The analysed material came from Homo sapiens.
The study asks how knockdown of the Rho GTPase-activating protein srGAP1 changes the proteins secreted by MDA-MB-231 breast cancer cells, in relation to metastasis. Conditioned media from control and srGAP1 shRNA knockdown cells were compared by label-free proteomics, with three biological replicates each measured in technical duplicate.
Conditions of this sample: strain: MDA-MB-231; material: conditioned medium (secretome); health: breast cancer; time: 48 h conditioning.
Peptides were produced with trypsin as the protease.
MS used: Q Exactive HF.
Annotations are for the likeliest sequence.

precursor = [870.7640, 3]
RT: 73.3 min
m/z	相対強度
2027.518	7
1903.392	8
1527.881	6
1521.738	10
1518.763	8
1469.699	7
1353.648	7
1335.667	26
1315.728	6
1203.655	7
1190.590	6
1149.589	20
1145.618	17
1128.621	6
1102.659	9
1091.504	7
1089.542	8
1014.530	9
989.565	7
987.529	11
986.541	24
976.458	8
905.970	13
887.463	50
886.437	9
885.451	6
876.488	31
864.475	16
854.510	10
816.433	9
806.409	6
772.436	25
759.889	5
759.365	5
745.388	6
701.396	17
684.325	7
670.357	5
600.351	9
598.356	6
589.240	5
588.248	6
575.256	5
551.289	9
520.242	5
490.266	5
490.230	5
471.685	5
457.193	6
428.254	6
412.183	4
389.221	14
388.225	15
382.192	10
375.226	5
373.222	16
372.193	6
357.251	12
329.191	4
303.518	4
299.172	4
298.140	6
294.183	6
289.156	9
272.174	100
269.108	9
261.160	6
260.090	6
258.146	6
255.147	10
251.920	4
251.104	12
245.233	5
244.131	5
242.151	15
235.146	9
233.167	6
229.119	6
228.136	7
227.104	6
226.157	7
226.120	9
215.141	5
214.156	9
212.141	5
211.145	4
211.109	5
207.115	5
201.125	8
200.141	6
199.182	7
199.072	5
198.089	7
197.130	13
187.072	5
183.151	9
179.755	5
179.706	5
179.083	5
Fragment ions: y2 272.17; y8 887.46; y12 1335.67; y7 772.44; y9 986.54; y10 1149.59; y6 701.40; y3 373.22; b2 242.15; b3 389.22; internal LT-H2O 197.13; y13 1521.74; y2-NH3 255.15; y5 600.35; a2 214.16; y4-NH3 2+ 235.15; b8 816.43; b10 1089.54; b9 976.46; internal NL 228.14; internal LF-CO 233.17; internal LF 261.16; b3-NH3 372.19; b7 745.39; internal NL-CO 200.14; internal GE 187.07; internal LT 215.14
Possible sequences: {"QLFIGGEAC[Carbamidomethyl]LWGEYVDATNLTPR": 0.98}
Modified residues: carbamidomethylation on C9 | Monoisotopic mass: 2609.2584 Da | Precursor mass error: +4.5 ppm | Share of listed intensity explained: 45% | Cleavages seen: 15 of 22 | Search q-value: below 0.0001 | Protein's organism: Homo sapiens | Measured neutral mass: 2609.270 Da | Order not shown by the fragments: Q1-L2, I4-E7, G12-E13, N19-L20, P22-R23